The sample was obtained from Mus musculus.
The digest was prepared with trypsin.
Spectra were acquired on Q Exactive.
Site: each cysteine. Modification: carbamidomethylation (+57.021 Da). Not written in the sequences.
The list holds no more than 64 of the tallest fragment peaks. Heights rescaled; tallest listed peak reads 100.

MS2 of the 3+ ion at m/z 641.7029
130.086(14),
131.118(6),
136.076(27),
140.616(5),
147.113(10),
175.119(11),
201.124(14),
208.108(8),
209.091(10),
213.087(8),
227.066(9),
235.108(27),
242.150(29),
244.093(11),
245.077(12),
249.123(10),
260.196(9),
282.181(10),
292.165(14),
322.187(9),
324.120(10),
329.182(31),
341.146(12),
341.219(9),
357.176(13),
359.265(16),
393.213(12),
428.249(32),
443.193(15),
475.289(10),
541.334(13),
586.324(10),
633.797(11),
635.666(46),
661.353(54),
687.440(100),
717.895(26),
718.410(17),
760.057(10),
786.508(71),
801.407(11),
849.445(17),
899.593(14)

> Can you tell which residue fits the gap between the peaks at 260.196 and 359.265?
Observed 99.069, residue mass 99.068, matched to valine (V).

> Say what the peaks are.
y1: 147.113
y2: 260.196
y3: 359.265
y6: 687.440
y7: 786.508
y8: 899.593
b2: 292.165
b3: 393.213
y1-NH3: 130.086
internal SLQ: 329.182
internal QLV: 341.219
internal LQD: 357.176
internal QLVS: 428.249
imm. Y: 136.076

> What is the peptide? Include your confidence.
YKTFLQDQLVSLQVLK
Match confidence: 0.99
Other contenders: -

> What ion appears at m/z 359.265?
The ion at m/z 359.265 is y3, corresponding to the last 3 residues (VLK), charge 1+.

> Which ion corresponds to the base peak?
m/z 687.440 is due to y6, that is, the last 6 residues (SLQVLK), charge 1+.

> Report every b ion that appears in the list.
b2 and b3.

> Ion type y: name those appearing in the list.
y1, y2, y3, y6, y7 and y8.